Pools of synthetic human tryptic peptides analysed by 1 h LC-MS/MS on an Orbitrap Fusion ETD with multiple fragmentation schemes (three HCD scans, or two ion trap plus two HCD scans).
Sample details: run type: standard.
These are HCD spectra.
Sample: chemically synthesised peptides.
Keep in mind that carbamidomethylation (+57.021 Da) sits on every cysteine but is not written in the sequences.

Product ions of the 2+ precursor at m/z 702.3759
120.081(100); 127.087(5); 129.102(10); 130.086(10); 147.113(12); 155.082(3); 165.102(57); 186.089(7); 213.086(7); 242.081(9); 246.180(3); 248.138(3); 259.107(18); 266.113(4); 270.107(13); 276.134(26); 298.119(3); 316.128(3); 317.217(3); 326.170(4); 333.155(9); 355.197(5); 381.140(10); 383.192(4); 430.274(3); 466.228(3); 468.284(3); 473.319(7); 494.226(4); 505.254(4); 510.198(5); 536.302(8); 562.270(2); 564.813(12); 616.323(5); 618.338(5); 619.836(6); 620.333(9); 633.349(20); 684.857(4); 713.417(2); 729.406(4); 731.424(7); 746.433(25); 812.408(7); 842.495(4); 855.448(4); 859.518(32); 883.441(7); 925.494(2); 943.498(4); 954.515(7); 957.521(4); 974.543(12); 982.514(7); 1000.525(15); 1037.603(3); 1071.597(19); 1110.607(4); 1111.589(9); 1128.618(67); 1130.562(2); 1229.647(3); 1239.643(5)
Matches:
- FQGPDLLCRAVK	firm
Formula: C62H102N18O17S
Monoisotopic mass: 1402.7391 Da
Share of listed intensity explained: 71%
Bond coverage: 10 of 11
Observed mass: 1402.737 Da
Residues the ladder does not order: F1-Q2
Peak labels:
y1	147.113
y2	246.180
y3	317.217
y4	473.319
y5	633.349
y6	746.433
y7	859.518
y8	974.543
y9	1071.597
y9^2	536.302
y10	1128.618
y10^2	564.813
b2	276.134
b3	333.155
y1-H2O	129.102
y1-NH3	130.086
y5-NH3	616.323
y6-NH3	729.406
y7-NH3	842.495
y8-NH3	957.521
y10-H2O	1110.607
y10-NH3	1111.589
y11-H2O^2	619.836
y11-NH3^2	620.333
b2-NH3	259.107
b3-NH3	316.128
a2	248.138
internal GP-CO	127.087
internal GP	155.082
internal QG	186.089
internal PD	213.086
internal GPD	270.107
internal PDL	326.170
internal GPDL	383.192
immonium F	120.081